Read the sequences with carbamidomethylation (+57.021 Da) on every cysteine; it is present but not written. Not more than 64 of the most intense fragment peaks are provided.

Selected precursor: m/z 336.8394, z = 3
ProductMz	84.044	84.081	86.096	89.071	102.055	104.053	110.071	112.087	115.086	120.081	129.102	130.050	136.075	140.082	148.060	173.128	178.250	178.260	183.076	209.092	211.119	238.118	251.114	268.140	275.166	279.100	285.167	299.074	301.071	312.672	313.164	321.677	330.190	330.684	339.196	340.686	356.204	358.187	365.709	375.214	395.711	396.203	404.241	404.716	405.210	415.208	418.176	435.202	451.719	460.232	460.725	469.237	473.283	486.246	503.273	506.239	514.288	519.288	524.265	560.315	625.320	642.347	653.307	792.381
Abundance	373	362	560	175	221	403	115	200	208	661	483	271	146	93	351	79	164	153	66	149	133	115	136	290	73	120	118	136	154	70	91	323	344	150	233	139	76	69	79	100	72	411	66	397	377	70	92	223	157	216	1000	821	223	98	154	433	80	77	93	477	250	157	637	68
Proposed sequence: AQRFARME [99%]
Chemical formula: C42H69N15O12S; Theoretical neutral mass: 1007.4971 Da; Precursor error: -0.7 ppm; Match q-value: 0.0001; Protein's organism: Homo sapiens; Stretches of unproven order: none
Fragment matches: 460.725 y7-17^2, 469.237 y7^2, 120.081 F immonium, 653.307 y5, 506.239 y4, 396.203 y6-18^2, 104.053 M immonium, 405.210 y6^2, 84.044 E-18 immonium, 148.060 y1, 130.050 y1-18, 435.202 y3, 102.055 E immonium, 460.232 y7-18^2, 112.087 R-17 immonium, 503.273 b4, 279.100 y2, 285.167 internal QR, 375.214 internal RFA, 486.246 b4-17, 418.176 y3-17, 365.709 b6^2, 356.204 b3, 792.381 y6-17, 183.076 b2-17

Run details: The sample is from Homo sapiens. Conditions of this sample: material: cell lysate affinity pull-down; extract: anti-HA pull-down. Protein digestion was performed with Glu-C. Which instrument and fragmentation? Orbitrap Fusion Lumos and HCD.